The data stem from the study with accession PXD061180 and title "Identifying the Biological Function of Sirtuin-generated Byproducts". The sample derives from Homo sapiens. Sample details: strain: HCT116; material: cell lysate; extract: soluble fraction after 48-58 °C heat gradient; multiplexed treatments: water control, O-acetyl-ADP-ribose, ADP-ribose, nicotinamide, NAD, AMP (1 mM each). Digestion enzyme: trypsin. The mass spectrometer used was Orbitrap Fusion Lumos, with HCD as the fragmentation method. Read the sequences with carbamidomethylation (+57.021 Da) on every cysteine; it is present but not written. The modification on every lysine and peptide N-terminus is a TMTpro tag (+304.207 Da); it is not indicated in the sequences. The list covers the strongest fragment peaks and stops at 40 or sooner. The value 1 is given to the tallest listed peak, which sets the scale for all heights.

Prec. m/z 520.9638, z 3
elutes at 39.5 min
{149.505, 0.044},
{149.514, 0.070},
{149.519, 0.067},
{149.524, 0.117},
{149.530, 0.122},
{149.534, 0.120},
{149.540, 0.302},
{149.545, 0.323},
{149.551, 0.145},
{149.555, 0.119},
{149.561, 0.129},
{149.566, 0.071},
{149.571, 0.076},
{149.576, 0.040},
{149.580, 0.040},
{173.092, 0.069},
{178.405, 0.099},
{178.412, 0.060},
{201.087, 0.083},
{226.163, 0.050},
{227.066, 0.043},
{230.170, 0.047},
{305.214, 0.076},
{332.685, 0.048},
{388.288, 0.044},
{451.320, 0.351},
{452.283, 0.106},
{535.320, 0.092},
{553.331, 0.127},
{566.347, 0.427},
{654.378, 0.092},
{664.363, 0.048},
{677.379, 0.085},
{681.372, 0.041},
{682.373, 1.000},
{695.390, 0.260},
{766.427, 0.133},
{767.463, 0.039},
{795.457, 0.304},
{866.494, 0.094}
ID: FTELAEDK
Probability correct: 99%
PTMs: only the fixed ones
Precursor mass error: +0.2 ppm
Explained intensity: 61%
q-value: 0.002
Species: Homo sapiens
Neutral mass: 1559.870 Da
Cleavage: one end was not made by the enzyme
Stretches of unproven order: none
Matched peaks:
  173.092 internal-AE-CO
  201.087 internal-AE
  226.163 y1^2+
  305.214 whole tag
  451.320 y1
  452.283 b1
  535.320 b2-H2O
  553.331 b2
  566.347 y2
  654.378 a3
  664.363 b3-H2O
  677.379 y3-H2O
  682.373 b3
  695.390 y3
  766.427 y4
  767.463 a4
  795.457 b4
  866.494 b5